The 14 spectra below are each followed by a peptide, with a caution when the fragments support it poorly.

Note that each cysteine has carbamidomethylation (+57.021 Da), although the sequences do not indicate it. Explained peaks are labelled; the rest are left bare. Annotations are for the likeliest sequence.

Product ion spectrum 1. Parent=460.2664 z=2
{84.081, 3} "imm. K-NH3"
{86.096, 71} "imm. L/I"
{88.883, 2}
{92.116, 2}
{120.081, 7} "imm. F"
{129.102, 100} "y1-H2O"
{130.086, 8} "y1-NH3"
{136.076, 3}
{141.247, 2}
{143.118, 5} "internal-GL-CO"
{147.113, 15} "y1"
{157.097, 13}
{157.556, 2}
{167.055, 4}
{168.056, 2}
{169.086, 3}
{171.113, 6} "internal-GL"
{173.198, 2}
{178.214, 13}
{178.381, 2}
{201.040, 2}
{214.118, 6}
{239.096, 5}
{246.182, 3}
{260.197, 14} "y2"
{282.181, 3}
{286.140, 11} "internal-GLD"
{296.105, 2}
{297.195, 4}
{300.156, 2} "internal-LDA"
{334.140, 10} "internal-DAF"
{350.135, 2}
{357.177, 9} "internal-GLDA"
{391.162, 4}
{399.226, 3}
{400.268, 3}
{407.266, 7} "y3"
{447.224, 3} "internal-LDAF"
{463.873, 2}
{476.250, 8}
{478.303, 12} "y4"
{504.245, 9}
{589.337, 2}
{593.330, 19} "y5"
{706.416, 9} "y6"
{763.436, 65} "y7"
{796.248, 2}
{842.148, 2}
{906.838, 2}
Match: (ac)-IGLDAFLK at M+1
Confidence: 90%

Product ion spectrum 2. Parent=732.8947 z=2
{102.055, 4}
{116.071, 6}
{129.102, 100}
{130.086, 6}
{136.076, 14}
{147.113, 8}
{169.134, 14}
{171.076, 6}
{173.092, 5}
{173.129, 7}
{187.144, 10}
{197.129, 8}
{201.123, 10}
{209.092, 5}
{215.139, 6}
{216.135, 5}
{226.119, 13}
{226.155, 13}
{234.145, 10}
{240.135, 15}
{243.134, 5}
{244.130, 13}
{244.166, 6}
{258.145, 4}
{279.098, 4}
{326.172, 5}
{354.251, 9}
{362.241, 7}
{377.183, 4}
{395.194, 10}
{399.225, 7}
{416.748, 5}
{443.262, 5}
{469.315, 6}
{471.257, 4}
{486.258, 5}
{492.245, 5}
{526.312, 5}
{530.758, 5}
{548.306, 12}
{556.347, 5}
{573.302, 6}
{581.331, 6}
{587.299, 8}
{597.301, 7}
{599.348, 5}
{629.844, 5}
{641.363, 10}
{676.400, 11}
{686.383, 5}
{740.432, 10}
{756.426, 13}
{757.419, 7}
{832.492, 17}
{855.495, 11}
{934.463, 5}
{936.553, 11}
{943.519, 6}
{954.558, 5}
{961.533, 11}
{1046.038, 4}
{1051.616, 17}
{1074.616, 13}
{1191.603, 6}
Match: unknown

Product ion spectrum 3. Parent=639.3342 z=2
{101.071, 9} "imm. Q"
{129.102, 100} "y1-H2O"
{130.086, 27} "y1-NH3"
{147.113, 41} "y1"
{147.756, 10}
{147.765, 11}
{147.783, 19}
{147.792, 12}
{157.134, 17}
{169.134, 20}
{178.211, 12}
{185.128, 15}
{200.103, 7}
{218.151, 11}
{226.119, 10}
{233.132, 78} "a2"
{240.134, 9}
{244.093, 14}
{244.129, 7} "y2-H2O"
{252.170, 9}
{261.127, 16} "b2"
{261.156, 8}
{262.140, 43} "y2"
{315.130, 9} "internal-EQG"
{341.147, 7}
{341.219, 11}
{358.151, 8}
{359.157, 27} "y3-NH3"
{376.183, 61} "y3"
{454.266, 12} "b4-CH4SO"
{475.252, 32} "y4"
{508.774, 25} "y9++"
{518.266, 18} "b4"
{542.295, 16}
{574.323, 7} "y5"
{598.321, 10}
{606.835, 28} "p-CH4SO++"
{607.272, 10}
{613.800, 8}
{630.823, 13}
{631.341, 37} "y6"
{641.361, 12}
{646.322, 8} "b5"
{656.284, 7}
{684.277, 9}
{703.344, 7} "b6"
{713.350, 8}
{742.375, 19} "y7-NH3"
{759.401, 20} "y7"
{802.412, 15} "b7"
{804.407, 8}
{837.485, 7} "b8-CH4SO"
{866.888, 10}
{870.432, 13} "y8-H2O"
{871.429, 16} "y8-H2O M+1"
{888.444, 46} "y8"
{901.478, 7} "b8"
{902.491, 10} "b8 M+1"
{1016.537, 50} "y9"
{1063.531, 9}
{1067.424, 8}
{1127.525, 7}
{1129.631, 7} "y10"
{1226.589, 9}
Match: M(ox)LKEQGVVNDK at M+1
Confidence: 99%

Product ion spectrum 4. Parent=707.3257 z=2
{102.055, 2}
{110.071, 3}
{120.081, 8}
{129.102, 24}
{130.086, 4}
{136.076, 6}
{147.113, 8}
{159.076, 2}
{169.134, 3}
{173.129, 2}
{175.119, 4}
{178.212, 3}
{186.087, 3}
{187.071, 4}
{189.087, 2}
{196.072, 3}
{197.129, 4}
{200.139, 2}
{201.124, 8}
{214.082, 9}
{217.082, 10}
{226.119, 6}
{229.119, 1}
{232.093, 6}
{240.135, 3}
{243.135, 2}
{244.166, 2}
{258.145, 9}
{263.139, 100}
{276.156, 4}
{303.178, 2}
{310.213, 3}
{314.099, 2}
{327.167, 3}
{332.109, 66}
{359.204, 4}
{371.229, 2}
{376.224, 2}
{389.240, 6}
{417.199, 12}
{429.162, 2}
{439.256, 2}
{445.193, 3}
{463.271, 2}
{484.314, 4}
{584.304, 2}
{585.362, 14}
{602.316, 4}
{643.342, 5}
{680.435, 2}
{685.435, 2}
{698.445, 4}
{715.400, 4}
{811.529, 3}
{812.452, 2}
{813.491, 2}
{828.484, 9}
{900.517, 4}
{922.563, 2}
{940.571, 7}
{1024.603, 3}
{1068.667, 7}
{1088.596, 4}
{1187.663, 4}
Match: no reliable match

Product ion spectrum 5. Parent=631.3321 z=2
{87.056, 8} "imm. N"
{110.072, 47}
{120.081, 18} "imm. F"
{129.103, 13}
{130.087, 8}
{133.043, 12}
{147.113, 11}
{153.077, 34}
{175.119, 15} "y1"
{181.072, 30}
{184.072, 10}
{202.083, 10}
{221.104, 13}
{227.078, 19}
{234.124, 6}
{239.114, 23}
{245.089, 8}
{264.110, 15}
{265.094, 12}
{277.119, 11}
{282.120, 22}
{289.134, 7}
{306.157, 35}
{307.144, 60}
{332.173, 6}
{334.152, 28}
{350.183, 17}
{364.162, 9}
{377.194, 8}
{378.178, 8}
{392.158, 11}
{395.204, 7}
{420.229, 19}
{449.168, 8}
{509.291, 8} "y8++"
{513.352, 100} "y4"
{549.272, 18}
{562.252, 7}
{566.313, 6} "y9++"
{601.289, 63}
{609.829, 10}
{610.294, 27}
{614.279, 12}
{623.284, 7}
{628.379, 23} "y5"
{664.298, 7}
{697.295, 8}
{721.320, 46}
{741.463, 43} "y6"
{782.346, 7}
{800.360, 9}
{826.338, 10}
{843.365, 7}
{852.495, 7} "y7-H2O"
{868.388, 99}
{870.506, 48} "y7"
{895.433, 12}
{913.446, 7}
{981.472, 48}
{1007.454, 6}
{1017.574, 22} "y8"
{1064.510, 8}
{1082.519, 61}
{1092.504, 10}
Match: (ac)-SNFELDPIKR at M+1
Confidence: 85%
Other candidates: another sequence or form, probability 15%

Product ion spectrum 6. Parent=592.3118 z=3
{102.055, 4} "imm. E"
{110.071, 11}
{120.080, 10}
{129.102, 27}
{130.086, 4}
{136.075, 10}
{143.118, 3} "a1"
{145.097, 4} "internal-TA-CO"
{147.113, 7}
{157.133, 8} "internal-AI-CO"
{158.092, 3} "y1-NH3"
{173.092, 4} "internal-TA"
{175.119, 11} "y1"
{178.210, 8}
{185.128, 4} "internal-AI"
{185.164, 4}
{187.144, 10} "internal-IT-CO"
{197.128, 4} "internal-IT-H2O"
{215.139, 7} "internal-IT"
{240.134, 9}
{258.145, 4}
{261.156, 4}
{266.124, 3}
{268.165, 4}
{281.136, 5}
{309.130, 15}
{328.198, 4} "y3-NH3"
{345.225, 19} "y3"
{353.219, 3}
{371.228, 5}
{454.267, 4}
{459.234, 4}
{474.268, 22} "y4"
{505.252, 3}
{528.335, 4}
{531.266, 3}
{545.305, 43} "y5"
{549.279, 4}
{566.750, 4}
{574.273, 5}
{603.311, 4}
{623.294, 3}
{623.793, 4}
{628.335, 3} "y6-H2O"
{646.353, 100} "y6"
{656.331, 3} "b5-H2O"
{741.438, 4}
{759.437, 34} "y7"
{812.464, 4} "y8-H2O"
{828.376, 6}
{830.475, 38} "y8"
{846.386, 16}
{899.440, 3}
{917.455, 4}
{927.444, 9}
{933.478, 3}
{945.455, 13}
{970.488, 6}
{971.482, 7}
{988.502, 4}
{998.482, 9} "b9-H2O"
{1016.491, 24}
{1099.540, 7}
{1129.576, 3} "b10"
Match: (ac)-KITW(ox)SDGVAITAEGIR
Confidence: 90%

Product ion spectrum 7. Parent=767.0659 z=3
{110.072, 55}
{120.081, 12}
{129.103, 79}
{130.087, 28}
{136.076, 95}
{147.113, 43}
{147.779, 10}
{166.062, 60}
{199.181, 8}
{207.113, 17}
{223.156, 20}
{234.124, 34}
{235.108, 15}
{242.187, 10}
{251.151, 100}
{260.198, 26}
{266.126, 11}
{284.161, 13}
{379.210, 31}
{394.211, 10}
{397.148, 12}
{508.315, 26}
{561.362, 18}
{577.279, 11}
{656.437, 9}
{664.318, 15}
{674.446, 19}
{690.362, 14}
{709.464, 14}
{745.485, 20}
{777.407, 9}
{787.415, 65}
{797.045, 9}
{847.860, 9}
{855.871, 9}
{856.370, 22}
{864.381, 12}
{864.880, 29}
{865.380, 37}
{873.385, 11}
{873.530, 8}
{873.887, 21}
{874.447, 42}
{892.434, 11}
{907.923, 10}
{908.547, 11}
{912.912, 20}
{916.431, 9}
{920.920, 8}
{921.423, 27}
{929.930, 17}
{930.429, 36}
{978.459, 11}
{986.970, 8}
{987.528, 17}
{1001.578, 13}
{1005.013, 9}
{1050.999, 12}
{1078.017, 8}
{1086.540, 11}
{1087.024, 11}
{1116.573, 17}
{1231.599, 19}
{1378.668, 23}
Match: not identified

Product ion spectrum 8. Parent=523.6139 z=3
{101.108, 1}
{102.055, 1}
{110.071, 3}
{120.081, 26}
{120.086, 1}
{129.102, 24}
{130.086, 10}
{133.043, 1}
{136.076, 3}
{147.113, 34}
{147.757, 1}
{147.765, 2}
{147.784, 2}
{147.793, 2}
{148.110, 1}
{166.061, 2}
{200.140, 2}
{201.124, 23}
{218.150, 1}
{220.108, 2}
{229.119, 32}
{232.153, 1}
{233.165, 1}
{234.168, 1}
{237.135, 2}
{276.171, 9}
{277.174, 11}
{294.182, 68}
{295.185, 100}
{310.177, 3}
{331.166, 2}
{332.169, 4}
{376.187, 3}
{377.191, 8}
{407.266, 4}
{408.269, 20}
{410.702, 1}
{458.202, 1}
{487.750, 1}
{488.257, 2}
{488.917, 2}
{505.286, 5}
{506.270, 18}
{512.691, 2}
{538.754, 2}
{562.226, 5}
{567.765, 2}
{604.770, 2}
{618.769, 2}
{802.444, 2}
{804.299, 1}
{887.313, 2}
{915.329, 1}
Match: no peptide assigned

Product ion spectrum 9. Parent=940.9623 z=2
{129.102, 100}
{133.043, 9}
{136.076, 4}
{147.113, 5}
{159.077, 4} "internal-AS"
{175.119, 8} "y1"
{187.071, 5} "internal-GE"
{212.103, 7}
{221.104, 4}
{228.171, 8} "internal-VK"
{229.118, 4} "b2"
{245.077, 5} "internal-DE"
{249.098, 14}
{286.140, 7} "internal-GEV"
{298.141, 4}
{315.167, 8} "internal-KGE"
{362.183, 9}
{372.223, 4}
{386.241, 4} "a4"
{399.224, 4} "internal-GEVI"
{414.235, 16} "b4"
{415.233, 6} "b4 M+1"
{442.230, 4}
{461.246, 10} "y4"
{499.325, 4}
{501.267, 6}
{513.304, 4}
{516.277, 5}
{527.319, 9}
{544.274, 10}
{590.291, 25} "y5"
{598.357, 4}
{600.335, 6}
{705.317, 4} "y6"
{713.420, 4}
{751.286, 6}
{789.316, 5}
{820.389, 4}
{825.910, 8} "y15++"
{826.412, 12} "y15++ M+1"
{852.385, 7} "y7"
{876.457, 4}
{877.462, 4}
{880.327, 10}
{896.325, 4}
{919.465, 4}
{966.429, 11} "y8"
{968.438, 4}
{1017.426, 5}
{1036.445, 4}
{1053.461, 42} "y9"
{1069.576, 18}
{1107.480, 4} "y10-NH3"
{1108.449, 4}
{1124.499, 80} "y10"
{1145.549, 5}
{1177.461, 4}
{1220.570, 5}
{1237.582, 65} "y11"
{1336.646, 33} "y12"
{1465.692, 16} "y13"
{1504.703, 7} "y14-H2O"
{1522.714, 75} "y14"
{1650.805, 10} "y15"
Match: (ac)-SVKGEVIASNFDEQASR at M+2
Confidence: 99%

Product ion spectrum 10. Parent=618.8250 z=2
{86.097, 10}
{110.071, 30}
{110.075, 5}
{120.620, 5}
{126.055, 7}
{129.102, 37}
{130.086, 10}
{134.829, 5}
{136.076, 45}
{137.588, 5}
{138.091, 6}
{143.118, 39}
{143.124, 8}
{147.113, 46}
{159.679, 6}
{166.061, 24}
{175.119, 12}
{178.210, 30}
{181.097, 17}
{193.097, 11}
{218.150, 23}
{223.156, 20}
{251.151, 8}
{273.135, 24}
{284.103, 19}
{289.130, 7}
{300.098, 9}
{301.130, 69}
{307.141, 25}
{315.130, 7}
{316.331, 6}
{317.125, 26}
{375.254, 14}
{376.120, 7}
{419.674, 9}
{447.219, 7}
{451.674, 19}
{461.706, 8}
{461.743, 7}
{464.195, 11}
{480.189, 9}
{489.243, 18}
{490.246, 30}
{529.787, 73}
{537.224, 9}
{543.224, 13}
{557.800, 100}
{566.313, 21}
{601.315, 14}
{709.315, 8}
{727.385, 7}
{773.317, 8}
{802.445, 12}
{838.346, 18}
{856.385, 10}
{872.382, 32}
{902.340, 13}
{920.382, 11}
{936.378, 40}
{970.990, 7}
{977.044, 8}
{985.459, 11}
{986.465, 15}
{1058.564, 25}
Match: no peptide assigned

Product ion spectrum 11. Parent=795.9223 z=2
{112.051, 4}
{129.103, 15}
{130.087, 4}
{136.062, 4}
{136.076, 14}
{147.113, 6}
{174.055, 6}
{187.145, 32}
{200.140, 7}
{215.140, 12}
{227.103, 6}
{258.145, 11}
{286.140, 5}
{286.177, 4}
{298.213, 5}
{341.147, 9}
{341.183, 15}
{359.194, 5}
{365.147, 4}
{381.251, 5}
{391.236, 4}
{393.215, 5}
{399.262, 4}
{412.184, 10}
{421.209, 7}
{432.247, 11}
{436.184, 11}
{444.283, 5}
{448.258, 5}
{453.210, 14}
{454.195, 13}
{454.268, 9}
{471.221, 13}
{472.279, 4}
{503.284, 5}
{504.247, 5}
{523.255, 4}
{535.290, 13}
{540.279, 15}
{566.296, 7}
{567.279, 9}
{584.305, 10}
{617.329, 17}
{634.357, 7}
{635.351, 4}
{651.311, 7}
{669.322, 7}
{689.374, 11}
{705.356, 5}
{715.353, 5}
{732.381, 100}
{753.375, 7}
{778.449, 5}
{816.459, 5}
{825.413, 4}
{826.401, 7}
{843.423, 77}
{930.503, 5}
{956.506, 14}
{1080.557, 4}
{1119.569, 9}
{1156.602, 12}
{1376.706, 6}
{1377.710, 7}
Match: none found

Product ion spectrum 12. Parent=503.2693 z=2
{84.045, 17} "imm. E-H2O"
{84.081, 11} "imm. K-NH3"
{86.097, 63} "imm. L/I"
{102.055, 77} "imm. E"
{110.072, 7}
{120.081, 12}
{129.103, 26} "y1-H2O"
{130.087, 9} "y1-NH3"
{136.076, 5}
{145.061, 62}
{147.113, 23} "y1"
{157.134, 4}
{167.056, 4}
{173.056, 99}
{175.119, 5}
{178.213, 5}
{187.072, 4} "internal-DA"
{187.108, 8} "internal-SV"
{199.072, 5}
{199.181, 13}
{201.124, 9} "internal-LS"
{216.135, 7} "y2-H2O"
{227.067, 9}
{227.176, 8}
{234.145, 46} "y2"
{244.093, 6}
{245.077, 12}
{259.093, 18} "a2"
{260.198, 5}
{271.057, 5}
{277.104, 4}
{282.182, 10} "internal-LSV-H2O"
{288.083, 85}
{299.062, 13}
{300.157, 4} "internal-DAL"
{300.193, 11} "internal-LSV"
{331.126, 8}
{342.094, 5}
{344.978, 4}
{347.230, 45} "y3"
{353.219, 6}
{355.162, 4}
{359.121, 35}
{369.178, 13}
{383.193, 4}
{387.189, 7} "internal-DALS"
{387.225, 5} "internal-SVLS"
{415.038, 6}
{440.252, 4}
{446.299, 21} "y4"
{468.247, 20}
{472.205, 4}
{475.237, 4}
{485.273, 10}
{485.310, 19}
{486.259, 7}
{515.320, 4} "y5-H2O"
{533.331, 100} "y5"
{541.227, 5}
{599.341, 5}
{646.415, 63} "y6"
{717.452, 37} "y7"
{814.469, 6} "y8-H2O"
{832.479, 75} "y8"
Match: (ac)-EDALSVLSK at M+2
Confidence: 90%

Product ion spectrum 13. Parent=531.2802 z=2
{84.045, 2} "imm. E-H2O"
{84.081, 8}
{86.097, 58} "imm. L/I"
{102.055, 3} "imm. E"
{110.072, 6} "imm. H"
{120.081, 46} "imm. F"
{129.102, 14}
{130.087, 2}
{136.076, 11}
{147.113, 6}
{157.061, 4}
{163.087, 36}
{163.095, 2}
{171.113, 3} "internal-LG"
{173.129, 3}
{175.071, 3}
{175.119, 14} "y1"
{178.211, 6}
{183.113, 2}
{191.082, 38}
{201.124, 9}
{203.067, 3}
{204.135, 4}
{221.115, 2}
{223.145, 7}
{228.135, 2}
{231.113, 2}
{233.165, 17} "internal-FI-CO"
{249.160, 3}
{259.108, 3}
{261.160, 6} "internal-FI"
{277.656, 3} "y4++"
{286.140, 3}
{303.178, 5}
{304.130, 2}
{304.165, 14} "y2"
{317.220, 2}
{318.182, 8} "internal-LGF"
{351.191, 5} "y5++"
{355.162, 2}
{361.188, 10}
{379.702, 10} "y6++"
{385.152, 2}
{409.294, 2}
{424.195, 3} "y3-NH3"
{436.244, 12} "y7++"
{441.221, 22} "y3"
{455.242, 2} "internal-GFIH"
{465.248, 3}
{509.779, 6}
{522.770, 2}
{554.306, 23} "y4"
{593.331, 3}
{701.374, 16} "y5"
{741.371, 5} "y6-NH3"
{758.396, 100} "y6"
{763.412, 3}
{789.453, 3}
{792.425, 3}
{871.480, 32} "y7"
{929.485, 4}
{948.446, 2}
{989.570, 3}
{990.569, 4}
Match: (ac)-FLGFIHER at M+1
Confidence: 90%

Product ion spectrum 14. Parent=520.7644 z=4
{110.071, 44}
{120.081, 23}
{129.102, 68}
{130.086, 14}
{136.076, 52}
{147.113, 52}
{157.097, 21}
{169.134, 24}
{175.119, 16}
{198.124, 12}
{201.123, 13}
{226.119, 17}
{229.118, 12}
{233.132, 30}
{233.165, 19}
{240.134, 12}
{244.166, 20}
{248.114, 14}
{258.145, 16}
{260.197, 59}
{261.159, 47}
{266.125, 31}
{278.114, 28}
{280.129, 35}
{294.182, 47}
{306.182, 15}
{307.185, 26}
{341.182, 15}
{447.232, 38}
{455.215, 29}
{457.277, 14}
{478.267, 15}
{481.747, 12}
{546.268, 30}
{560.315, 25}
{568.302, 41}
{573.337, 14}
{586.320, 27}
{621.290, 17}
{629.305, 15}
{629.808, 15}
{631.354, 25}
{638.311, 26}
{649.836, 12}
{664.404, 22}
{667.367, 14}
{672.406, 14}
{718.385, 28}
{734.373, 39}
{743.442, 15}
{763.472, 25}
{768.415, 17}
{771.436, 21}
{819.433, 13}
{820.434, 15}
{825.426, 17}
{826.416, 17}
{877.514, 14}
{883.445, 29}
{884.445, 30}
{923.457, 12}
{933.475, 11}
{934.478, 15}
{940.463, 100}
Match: none found

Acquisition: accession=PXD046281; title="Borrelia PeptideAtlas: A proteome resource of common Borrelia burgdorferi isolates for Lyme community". This sample is of Borreliella burgdorferi origin.